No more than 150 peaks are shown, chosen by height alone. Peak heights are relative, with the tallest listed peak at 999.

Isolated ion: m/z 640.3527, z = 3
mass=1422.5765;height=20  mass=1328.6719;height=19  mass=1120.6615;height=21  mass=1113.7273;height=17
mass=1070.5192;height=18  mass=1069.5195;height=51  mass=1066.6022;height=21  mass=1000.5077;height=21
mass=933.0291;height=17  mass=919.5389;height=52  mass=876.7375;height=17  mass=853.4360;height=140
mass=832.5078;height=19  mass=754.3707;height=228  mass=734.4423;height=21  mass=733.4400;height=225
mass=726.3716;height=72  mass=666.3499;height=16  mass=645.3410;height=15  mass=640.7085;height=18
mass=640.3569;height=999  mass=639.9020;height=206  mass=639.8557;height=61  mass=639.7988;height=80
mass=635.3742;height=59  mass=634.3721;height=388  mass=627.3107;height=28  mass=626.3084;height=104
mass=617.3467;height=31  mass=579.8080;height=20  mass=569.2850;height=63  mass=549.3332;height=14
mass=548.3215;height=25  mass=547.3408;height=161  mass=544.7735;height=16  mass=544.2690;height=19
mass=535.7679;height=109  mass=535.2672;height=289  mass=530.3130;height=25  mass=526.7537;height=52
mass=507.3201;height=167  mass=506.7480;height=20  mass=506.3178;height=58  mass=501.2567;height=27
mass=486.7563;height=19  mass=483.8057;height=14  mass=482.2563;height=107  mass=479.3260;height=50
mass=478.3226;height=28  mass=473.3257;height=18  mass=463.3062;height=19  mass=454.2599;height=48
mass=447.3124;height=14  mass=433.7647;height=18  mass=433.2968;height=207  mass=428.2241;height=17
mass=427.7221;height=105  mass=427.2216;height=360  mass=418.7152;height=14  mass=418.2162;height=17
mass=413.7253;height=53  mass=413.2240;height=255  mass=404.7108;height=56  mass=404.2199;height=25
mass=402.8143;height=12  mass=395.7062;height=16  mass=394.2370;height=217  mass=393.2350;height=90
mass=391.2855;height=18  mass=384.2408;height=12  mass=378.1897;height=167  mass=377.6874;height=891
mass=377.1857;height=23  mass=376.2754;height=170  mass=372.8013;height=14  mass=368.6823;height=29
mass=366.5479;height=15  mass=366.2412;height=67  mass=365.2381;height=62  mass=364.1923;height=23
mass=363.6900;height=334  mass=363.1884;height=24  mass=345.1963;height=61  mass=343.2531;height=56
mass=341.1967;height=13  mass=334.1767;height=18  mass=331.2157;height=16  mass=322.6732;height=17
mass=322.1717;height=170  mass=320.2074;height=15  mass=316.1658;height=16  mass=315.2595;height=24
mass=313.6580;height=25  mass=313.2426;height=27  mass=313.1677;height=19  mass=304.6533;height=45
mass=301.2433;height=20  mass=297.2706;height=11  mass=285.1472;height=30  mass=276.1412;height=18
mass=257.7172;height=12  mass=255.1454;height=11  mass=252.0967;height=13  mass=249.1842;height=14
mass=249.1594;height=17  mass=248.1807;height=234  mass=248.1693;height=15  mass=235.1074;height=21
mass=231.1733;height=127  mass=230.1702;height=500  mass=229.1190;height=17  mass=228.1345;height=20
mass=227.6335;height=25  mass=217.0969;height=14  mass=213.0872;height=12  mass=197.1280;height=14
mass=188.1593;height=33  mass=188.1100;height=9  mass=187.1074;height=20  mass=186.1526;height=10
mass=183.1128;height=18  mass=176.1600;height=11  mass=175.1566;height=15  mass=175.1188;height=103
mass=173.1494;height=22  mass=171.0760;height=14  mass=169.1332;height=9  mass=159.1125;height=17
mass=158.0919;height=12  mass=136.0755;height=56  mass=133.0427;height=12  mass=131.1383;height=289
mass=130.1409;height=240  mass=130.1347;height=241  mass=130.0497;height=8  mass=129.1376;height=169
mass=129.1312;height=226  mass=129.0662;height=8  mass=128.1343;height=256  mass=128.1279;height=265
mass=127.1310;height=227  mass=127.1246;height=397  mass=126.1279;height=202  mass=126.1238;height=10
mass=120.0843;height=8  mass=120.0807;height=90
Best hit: [TMT6plex]-DHSGQVFSVVSNGK[TMT6plex]
Probability correct: 99%
Lower-ranked matches: none
Modified residues: a TMT 6/10/11-plex tag on the N-terminus and a TMT 6/10/11-plex tag on K14
Molecular formula: C78[13C]8H137N21[15N]2O26
Precursor error: +2.5 ppm
Intensity explained: 63%
Protein's organism: Homo sapiens
Neutral mass: 1918.036 Da
Fragment ions: y1 = 376.2754, y2 = 433.2968, y3 = 547.3408, y4 = 634.3721, y5 = 733.4400, y6 = 832.5078, y7 = 919.5389, y8 = 1066.6022, b1 = 345.1963, b2 = 482.2563, b3 = 569.2850, b3²⁺ = 285.1472, b4 = 626.3084, b4²⁺ = 313.6580, b5 = 754.3707, b5²⁺ = 377.6874, b6 = 853.4360, b6²⁺ = 427.2216, b7 = 1000.5077, b8²⁺ = 544.2690, y3-NH3 = 530.3130, y4-NH3 = 617.3467, b3-H2O²⁺ = 276.1412, b4-H2O²⁺ = 304.6533, b5-H2O²⁺ = 368.6823, b6-H2O²⁺ = 418.2162, b8-H2O = 1069.5195, b8-H2O²⁺ = 535.2672, a2 = 454.2599, a5 = 726.3716, internal-SV-CO = 159.1125, internal-SV = 187.1074, internal-FS-H2O = 217.0969, internal-QV = 228.1345, internal-FS = 235.1074, internal-VFS-H2O = 316.1658, internal-VFS = 334.1767, Imm-F = 120.0807, tag ion = 230.1702, tag reporter = 126.1238, tag reporter = 126.1279, tag reporter = 127.1246, tag reporter = 127.1310, tag reporter = 128.1279, tag reporter = 128.1343, tag reporter = 129.1312, tag reporter = 129.1376, tag reporter = 130.1347, tag reporter = 130.1409, tag reporter = 131.1383, tag ion isotope = 231.1733, b5²⁺ isotope = 378.1897, b6-H2O²⁺ isotope = 418.7152, b6²⁺ isotope = 427.7221, b6²⁺ 2nd isotope = 428.2241, b8-H2O²⁺ isotope = 535.7679, b8²⁺ isotope = 544.7735, b4 isotope = 627.3107, y4 isotope = 635.3742, y5 isotope = 734.4423, b8-H2O isotope = 1070.5192

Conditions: Sample from Homo sapiens. Sample details: material: lung tissue; clinical group: never-smoker lung adenocarcinoma without EGFR or ALK alteration; extract: tryptic peptides, high-pH reversed-phase fraction, global proteome; fraction: 23. Digestion was done with trypsin. MS/MS on Q Exactive, fragmentation by HCD.